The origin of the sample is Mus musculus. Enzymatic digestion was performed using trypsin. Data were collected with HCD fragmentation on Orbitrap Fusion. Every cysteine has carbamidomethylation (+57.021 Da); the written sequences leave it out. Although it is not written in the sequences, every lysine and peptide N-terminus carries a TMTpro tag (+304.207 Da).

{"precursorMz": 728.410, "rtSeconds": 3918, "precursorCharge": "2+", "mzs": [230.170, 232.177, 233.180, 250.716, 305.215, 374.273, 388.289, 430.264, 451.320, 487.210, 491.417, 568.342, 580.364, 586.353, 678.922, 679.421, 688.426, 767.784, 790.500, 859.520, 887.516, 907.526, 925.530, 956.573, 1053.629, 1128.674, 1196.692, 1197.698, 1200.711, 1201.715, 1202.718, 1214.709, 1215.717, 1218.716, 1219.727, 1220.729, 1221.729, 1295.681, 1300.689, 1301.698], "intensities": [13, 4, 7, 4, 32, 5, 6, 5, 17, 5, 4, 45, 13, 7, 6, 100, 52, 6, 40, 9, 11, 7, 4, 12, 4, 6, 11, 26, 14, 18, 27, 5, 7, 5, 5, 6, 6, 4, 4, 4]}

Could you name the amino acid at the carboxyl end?
The residue is lysine (K).

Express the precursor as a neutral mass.
Evaluating 2 × (m/z − 1.00728) gives 1454.805 Da.

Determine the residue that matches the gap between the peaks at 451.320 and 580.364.
Between the peaks lies a gap of 129.044, matching glutamate (E), for which the residue mass is 129.043.

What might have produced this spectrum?
PPS(+79.97)PIEK
Match confidence: firm, 99%

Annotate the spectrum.
305.215 -> cleaved tag; 374.273 -> a1; 430.264 -> y5-H3PO4²⁺; 451.320 -> y1; 568.342 -> b3-H3PO4; 580.364 -> y2; 679.421 -> precursor-H3PO4²⁺; 790.500 -> y4; 859.520 -> y5-H3PO4; 907.526 -> b6-H3PO4; 956.573 -> y6-H3PO4